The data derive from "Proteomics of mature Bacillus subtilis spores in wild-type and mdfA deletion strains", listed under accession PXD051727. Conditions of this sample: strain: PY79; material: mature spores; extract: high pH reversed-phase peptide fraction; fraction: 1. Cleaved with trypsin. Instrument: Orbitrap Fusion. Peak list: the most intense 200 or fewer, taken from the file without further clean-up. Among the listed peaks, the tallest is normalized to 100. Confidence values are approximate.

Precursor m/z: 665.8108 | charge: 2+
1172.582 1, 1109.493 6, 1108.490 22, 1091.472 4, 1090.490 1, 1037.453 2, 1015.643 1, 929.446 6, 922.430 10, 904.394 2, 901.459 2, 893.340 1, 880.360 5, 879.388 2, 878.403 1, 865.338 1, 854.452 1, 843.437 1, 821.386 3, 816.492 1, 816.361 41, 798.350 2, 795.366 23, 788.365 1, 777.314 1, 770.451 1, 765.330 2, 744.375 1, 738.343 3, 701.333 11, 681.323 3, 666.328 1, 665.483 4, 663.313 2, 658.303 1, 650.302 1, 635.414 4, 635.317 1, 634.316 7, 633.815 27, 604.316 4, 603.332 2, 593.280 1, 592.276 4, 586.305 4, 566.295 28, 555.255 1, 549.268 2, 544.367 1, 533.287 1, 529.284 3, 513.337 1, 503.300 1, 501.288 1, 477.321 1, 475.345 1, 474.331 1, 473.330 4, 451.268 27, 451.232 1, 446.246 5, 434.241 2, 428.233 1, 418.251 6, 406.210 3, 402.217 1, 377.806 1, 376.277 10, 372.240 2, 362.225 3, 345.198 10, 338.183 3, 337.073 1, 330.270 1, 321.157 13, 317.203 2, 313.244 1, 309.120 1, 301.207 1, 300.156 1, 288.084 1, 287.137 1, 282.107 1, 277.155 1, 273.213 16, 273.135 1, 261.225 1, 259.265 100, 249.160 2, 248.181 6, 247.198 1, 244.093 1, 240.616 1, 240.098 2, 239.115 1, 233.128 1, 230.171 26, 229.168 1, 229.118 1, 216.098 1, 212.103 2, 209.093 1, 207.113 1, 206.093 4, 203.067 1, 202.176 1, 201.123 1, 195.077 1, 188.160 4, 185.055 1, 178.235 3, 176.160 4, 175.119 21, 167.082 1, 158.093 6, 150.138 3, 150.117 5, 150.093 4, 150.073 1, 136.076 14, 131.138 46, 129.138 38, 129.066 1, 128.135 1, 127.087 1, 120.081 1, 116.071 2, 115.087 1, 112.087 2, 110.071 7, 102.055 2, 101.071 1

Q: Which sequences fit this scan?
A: [TMT6plex]-DTM[Oxidation]GDDIYR
Chance of being right: 0.99

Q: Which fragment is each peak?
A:
ion	m/z
Imm-R-NH3	112.087
tag reporter	128.135
tag reporter	129.138
tag reporter	131.138
Imm-Y	136.076
y1-NH3+	158.093
y1+	175.119
tag ion	230.171
internal GDD	288.084
a1+	317.203
y2-NH3+	321.157
y2+	338.183
b1+	345.198
a2+	418.251
b2-H2O+	428.233
y3-NH3+	434.241
b2+	446.246
y3+	451.268
b3-CH4SO+	529.284
y4-NH3+	549.268
y4+	566.295
b4-CH4SO+	586.305
p-CH4SO++	633.815
p-CH4SO++ isotope	634.316
b4+	650.302
y5-H2O+	663.313
y5+	681.323
b5-CH4SO+	701.333
y6+	738.343
b5+	765.330
b6-CH4SO+	816.361
y7-CH4SO+	821.386
b6+	880.360
y8-CH4SO+	922.430
b7-CH4SO+	929.446

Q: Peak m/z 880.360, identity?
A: You are looking at b6+ at m/z 880.360, which corresponds to the first 6 residues (DTMGDD), charge 1+.